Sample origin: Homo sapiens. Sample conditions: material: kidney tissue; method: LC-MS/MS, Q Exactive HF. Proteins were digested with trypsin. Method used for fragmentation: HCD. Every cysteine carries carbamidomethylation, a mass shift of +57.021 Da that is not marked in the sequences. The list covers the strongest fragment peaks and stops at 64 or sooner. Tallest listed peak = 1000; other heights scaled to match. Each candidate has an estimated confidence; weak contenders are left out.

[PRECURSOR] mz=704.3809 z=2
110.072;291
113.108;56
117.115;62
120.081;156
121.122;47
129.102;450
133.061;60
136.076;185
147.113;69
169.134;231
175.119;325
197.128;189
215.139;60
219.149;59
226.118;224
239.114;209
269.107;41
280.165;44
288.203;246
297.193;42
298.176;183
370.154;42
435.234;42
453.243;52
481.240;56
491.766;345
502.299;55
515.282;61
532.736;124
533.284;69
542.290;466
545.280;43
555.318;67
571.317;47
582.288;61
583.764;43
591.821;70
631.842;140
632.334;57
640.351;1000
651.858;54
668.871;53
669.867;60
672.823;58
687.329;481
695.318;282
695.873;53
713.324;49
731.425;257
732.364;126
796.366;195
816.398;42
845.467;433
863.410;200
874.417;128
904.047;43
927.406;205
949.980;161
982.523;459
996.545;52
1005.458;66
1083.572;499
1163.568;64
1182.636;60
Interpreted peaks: 640.351 = y11++ | 1083.572 = y9 | 542.290 = y9++ | 982.523 = y8 | 845.467 = y7 | 491.766 = y8++ | 175.119 = y1 | 110.072 = immonium H | 731.425 = y6 | 288.203 = y2 | 169.134 = int. PV-CO | 226.118 = b3 | 239.114 = int. TH | 197.128 = int. PV | 298.176 = int. PVT | 631.842 = y11-NH3++ | 591.821 = y10++ | 533.284 = y9-H2O++ | 1182.636 = y10 | 695.873 = p-NH3++ | 280.165 = int. PVT-H2O | 545.280 = b6-H2O | 435.234 = int. PVTH
Likeliest peptide: GAPVTHNGCLLLR, probability 99%
Modifications: only the fixed ones
Calculated monoisotopic mass: 1406.7453 Da
Precursor error: +1.4 ppm
Share of listed intensity explained: 58%
Bond coverage: 8 of 12
Precursor neutral mass: 1406.747 Da
Order not fixed by the main ion series: G1-A2, G8-L11